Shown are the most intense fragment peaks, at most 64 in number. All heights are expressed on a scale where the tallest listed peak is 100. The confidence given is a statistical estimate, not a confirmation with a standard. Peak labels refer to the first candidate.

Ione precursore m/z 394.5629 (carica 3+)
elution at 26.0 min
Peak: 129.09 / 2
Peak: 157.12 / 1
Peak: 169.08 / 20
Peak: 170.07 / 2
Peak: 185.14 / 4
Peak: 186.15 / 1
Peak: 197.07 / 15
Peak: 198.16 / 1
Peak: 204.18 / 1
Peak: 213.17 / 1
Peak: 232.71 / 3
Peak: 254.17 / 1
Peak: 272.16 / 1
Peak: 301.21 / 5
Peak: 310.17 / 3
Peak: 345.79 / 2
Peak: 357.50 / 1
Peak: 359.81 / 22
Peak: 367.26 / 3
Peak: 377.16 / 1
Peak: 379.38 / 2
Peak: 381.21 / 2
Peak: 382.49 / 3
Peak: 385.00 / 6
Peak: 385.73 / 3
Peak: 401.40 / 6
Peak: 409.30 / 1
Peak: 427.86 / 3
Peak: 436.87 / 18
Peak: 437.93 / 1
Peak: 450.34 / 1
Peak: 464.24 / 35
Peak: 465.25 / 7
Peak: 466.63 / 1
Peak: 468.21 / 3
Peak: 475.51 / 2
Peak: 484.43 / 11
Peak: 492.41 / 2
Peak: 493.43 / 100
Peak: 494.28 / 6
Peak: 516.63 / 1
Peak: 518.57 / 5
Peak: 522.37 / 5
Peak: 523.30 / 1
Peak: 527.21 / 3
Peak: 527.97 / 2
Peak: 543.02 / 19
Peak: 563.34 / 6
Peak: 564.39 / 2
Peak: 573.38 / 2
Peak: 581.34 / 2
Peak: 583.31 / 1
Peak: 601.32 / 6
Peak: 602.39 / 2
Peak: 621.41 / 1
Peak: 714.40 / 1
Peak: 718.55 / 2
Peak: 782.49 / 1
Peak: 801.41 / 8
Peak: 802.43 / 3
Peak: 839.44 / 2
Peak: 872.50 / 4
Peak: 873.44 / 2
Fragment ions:
m/z 169.08: a(2)
m/z 197.07: b(2)
m/z 232.71: y(4)++
m/z 301.21: y(5)++
m/z 310.17: b(3)
m/z 359.81: b(7)++
m/z 367.26: y(3)
m/z 401.40: y(7)++
m/z 427.86: y(8)-H2O++
m/z 436.87: y(8)++
m/z 464.24: y(4)
m/z 465.25: y(4) isotope
m/z 468.21: b(5)
m/z 484.43: y(9)-H2O++
m/z 493.43: y(9)++
m/z 543.02: y(10)++
m/z 563.34: b(6)-H2O
m/z 564.39: b(6)-H2O isotope
m/z 581.34: b(6)
m/z 601.32: y(5)
m/z 602.39: y(5) isotope
m/z 801.41: y(7)
m/z 802.43: y(7) isotope
m/z 872.50: y(8)
m/z 873.44: y(8) isotope
Proposed peptides:
* PVIASIHPYGK, 99%
PTMs: none | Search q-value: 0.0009 | Protein match: Hydrolase (cocE_1, A0A045ISS9) | Observed mass: 1180.667 Da

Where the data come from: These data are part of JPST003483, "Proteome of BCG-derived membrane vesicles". In terms of species, the sample is from Mycobacterium tuberculosis variant bovis BCG. Sample conditions: strain: BCG; material: membrane vesicles; extract: SDS-PAGE in-gel tryptic digest. Proteins were subjected to digestion with trypsin. Analysis was carried out on LTQ Orbitrap Velos Pro. Fragment m/z values are accurate only to about 0.5.